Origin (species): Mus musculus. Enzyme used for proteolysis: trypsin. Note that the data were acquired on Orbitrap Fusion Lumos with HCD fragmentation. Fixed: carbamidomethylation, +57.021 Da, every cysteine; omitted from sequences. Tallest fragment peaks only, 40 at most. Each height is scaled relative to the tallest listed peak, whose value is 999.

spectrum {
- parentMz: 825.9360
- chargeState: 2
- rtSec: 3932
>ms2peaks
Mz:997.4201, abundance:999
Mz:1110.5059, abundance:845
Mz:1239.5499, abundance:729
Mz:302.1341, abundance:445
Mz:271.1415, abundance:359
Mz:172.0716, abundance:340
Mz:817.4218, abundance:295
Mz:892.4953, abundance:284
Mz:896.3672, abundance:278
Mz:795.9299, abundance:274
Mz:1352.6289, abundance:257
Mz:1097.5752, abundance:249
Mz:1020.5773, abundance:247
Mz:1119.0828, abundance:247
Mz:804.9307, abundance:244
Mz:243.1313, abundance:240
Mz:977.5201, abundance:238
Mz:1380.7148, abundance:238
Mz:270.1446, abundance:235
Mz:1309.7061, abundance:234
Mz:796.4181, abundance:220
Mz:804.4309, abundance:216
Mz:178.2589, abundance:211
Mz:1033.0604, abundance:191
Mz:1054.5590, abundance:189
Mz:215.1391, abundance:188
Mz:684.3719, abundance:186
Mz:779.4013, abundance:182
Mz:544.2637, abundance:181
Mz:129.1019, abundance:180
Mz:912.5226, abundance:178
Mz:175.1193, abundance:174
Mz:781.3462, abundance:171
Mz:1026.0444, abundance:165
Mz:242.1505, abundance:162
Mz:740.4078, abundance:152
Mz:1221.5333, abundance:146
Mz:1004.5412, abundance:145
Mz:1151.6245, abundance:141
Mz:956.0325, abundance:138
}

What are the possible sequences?
[Carbamyl]-QVAGTMKLELAQYR
Confidence: 0.90

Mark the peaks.
y1 = 175.1193 | y6 = 779.4013 | y7 = 892.4953 | y8 = 1020.5773 | y9 = 1151.6245 | y11 = 1309.7061 | y12 = 1380.7148 | y13^2 = 740.4078 | b1 = 172.0716 | b2 = 271.1415 | b10-NH3 = 1097.5752 | precursor-NH3^2 = 817.4218

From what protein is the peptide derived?
ATP synthase F(1) complex subunit alpha, mitochondrial (Atp5f1a, Q03265), residues 428 to 441.